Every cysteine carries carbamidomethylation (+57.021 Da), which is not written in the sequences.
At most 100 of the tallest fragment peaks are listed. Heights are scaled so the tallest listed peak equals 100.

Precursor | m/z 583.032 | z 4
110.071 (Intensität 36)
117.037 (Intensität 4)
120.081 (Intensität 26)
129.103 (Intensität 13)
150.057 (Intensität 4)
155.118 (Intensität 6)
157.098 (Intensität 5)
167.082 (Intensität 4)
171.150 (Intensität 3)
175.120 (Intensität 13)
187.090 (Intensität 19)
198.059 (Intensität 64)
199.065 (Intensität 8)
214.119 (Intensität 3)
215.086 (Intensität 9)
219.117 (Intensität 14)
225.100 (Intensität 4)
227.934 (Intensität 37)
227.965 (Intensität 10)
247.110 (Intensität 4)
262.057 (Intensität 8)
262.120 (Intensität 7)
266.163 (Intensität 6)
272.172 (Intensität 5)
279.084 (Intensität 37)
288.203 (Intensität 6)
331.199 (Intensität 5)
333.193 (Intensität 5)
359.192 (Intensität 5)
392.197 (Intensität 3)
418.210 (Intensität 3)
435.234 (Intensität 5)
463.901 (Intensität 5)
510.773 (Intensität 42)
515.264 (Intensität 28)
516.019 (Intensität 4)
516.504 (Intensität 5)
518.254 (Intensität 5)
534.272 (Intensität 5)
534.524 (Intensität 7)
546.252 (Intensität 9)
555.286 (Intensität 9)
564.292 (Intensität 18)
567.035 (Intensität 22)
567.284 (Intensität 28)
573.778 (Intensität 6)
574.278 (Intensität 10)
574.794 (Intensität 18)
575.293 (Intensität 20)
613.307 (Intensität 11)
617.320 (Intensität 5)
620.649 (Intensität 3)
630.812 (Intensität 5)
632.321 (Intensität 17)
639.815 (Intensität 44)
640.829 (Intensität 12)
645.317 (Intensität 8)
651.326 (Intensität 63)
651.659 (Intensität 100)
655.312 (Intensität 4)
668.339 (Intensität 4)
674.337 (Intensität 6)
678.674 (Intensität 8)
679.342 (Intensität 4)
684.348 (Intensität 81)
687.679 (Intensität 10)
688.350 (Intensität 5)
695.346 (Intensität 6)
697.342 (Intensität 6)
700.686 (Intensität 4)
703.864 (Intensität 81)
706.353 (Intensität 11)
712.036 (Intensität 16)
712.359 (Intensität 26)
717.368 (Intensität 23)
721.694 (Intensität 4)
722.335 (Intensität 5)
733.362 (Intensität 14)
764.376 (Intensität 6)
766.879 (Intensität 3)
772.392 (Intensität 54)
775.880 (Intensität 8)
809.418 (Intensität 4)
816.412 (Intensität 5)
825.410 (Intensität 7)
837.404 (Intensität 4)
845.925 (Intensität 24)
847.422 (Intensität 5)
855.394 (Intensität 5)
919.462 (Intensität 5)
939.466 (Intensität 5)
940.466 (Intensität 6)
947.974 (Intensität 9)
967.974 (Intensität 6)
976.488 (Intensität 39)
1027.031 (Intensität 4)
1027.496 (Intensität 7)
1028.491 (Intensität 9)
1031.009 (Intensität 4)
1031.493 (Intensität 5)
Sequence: MM[Oxidation]VGGFFHKEEFRPNAPYR (0.75) / M[Oxidation]MVGGFFHKEEFRPNAPYR (0.20)
Interpreted peaks (best match): imm H 110.07; imm F 120.08; int VG-CO 129.10; int VG 157.10; y1 175.12; int VGG 214.12; b2-CH4SO 215.09; int M[Oxidation]V-CO 219.12; int M[Oxidation]V 247.11; int GGF 262.12; int HK 266.16; b2 279.08; y6^2+ 359.19; y3-NH3 418.21; y3 435.23; y8^2+ 510.77; y12^3+ 515.26; y13^3+ 564.29; prec-CH4SO^4+ 567.04; prec-CH4SO^4+ iso1 567.28; y9^2+ 575.29; y14^3+ 613.31; y10-H2O^2+ 630.81; y15^3+ 632.32; y10^2+ 639.82; y16^3+ 651.33; y16^3+ iso1 651.66; y17^3+ 684.35; y11-NH3^2+ 695.35; y11^2+ 703.86; y6 717.37; b7-CH4SO 722.34; y18^3+ 733.36; y12^2+ 772.39; y13^2+ 845.93; b14^2+ 855.39; y14^2+ 919.46; y15-NH3^2+ 939.47; y15^2+ 947.97; y16-NH3^2+ 967.97; y16^2+ 976.49

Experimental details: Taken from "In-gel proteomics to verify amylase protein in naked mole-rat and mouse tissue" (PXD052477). Organisms in this study: Mus musculus and Heterocephalus glaber. Sample conditions: extract: in-gel tryptic digest. enzyme=trypsin. Acquisition details: instrument Orbitrap Exploris 480, fragmentation HCD.